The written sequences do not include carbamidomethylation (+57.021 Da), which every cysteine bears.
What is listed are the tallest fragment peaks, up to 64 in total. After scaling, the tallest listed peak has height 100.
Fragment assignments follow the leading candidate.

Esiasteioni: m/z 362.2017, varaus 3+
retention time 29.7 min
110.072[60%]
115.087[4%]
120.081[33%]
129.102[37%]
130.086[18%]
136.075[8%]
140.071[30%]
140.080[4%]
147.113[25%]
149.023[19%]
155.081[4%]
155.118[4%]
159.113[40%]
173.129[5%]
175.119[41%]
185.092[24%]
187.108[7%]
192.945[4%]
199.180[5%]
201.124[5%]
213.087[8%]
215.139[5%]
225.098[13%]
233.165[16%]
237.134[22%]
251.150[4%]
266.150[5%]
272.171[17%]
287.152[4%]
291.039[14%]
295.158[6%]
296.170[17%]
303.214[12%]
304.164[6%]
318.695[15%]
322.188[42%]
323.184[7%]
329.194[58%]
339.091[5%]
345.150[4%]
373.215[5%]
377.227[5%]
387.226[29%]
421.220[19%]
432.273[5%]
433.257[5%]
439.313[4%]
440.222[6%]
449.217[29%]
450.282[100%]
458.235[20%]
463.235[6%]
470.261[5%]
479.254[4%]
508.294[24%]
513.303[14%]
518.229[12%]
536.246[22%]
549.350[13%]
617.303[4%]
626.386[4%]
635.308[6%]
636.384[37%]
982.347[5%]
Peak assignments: 450.28: y3 | 110.07: Imm-H | 159.11: int(SV-28) | 129.10: y1-18 | 636.38: y5 | 120.08: Imm-F | 387.23: y6^2+ | 449.22: b4 | 147.11: y1 | 185.09: a2 | 237.13: int(VH) | 536.25: b5 | 421.22: a4 | 130.09: y1-17 | 318.70: y5^2+ | 225.10: int(HS) | 549.35: y4 | 303.21: y2 | 213.09: b2 | 187.11: int(SV) | 635.31: b6 | 433.26: y3-17 | 432.27: y3-18 | 201.12: int(TV) | 173.13: int(TV-28) | 617.30: b6-18
Suggested sequence: [Gln->pyro-Glu]-QTVHSVFRK
Conf.: 99%
Chemical formula: C49H77N15O13
Theoretical neutral mass: 1083.5825 Da
Intensity explained: 57%
Protein match: ATP-binding cassette sub-family D member 3 (ABCD3, P28288)
Location: 290-298
Precursor neutral mass: 1083.583 Da

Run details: Species: Homo sapiens. Protease for the digest: trypsin. Peptide fragmentation: HCD.